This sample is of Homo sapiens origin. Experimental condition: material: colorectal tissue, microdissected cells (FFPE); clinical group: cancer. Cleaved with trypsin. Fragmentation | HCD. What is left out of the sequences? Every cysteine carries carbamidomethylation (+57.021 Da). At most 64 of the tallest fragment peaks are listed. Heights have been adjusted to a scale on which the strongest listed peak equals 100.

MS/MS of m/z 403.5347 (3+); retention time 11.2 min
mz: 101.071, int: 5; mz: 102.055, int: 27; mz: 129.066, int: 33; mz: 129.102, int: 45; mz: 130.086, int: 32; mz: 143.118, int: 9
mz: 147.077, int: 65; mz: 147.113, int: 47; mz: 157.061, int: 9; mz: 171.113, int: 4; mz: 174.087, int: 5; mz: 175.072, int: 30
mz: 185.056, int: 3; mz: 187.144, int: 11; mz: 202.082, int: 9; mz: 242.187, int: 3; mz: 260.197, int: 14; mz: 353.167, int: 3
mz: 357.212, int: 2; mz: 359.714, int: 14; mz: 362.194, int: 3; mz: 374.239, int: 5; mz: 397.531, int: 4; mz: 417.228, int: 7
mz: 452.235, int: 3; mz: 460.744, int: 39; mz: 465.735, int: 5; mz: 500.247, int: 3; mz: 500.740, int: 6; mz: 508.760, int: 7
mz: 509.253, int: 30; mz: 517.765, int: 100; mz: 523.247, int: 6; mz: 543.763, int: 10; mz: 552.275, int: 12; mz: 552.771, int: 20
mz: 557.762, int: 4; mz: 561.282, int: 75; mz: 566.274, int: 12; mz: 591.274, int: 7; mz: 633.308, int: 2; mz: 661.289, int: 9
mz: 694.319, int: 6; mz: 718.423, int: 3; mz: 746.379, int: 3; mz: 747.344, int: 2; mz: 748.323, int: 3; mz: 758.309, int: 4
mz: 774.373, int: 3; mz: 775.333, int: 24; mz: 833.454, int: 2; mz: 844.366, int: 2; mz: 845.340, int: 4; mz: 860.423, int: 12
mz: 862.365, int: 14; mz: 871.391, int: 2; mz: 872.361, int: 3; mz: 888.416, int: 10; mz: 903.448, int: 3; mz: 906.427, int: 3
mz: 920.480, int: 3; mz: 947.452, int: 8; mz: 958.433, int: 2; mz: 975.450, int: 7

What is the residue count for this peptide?
11 residues in total.

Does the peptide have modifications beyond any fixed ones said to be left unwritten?
None.

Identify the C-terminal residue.
K, lysine.

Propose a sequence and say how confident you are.
1) SSNSDRSTNLK [99%]

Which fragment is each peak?
mz,ion
147.113,y1
260.197,y2
374.239,y3
718.423,y6
359.714,y6++
833.454,y7
417.228,y7++
920.480,y8
460.744,y8++
517.765,y9++
561.282,y10++
175.072,b2
129.102,y1-H2O
130.086,y1-NH3
242.187,y2-H2O
357.212,y3-NH3
903.448,y8-NH3
452.235,y8-NH3++
508.760,y9-H2O++
509.253,y9-NH3++
552.275,y10-H2O++
552.771,y10-NH3++
157.061,b2-H2O
147.077,a2
397.531,p-H2O+++
174.087,int SN-CO
202.082,int SN

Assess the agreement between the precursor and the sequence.
We calculate m/z 403.5337, so the error is +2.5 ppm.

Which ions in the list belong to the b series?
b2.

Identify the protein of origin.
Scaffold attachment factor B1 (SAFB, Q15424), residues 504 to 514.